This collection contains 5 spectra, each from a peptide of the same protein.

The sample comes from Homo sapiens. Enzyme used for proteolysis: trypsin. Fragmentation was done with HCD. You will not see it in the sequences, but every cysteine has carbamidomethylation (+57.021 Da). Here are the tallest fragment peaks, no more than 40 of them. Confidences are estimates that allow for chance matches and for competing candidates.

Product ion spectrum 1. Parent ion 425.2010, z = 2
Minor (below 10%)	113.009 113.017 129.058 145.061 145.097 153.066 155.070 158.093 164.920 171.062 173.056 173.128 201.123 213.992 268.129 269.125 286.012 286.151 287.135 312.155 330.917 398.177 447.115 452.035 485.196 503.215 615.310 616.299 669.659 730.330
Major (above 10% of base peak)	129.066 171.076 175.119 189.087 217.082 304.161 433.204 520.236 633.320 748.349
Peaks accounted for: 175.119 y1, 304.161 y2, 433.204 y3, 520.236 y4, 633.320 y5, 748.349 y6, 217.082 b2, 158.093 y1-17, 286.151 y2-18, 287.135 y2-17, 503.215 y4-17, 615.310 y5-18, 616.299 y5-17, 730.330 y6-18, 312.155 b3-18, 189.087 a2, 173.128 internal LS-28, 201.123 internal LS
Candidate: TDLSQ(deam)ER
Probability: 0.99

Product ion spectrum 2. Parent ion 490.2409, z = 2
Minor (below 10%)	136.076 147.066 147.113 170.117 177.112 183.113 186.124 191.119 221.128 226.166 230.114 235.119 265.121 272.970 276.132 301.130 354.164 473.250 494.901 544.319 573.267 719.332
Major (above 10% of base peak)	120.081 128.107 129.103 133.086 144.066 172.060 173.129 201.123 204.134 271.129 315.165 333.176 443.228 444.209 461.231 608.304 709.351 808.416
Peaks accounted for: 147.113 y1, 204.134 y2, 333.176 y3, 461.231 y4, 608.304 y5, 709.351 y6, 808.416 y7, 172.060 b1, 271.129 b2, 129.103 y1-18, 186.124 y2-18, 315.165 y3-18, 443.228 y4-18, 444.209 y4-17, 354.164 b3-18, 144.066 a1, 173.129 internal VT-28, 183.113 internal VT-18, 201.123 internal VT, 276.132 internal FQ, 120.081 Imm-F
Candidate: (ac)-EVTFQEGK
Probability: 0.99

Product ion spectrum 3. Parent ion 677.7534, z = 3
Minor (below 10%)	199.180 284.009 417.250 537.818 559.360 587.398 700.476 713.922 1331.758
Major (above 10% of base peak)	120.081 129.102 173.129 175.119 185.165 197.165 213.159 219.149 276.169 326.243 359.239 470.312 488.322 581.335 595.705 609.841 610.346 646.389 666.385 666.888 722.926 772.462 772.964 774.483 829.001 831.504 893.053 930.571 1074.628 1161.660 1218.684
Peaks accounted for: 175.119 y1, 359.239 y3, 559.360 y5, 646.389 y6, 774.483 y7, 831.504 y8, 930.571 y9, 1074.628 y11, 537.818 y11^2, 1161.660 y12, 581.335 y12^2, 1218.684 y13, 609.841 y13^2, 1331.758 y14, 666.385 y14^2, 722.926 y15^2, 772.462 y16^2, 829.001 y17^2, 893.053 y18^2, 595.705 y18^3, 488.322 b4, 587.398 b5, 700.476 b6, 713.922 y15-18^2, 470.312 b4-18, 219.149 a2, 185.165 internal LV-28, 213.159 internal LV, 276.169 internal FK, 326.243 internal LVL, 120.081 Imm-F, 610.346 y13^2 M+1, 666.888 y14^2 M+1, 772.964 y16^2 M+1
Candidate: VFKLVLLGSGSVGKSSLALR
Probability: 0.90

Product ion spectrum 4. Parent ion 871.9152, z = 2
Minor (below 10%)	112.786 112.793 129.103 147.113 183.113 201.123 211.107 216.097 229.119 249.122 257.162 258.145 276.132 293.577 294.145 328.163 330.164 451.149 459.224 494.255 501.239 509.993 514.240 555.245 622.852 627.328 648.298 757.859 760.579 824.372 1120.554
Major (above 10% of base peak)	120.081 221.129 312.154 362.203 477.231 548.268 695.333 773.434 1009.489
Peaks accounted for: 147.113 y1, 362.203 y3, 548.268 y5, 695.333 y6, 824.372 y7, 1009.489 y9, 757.859 y13^2, 229.119 b2, 330.164 b3, 477.231 b4, 129.103 y1-18, 257.162 y2-18, 258.145 y2-17, 211.107 b2-18, 312.154 b3-18, 459.224 b4-18, 201.123 a2, 216.097 internal SQ, 221.129 internal TF-28, 249.122 internal TF, 276.132 internal FQ, 120.081 Imm-F
Candidate: EVTFQEGKEFADSQK
Probability: 0.99

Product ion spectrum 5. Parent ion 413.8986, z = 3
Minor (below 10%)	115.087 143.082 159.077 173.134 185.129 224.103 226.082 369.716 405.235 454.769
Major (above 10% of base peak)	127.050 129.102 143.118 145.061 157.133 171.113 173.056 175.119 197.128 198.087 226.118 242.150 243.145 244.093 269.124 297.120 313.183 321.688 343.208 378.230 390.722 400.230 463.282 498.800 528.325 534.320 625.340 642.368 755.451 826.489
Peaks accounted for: 175.119 y1, 343.208 y3, 400.230 y4, 528.325 y5, 642.368 y6, 321.688 y6^2, 755.451 y7, 378.230 y7^2, 826.489 y8, 463.282 y9^2, 498.800 y10^2, 534.320 y11^2, 173.056 b2, 244.093 b3, 625.340 y6-17, 369.716 y7-17^2, 405.235 y8-17^2, 454.769 y9-17^2, 226.082 b3-18, 297.120 b4-18, 145.061 a2, 115.087 internal AA-28, 143.082 internal AA, 143.118 internal AV-28, 157.133 internal AL-28, 171.113 internal AV, 185.129 internal AL, 226.118 internal GPA, 242.150 internal AAV, 243.145 internal NK
Candidate: GDAAVALNKGPAR
Probability: 0.99

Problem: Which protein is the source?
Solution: Ras-related protein Rab-17 (RAB17, Q9H0T7).

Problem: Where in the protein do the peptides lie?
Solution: VFKLVLLGSGSVGKSSLALR (19-38), TDLSQER (134-140), EVTFQEGK (141-148), EVTFQEGKEFADSQK (141-155), GDAAVALNKGPAR (193-205).

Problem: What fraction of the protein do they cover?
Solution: Out of 212 residues, 55; that is 26%.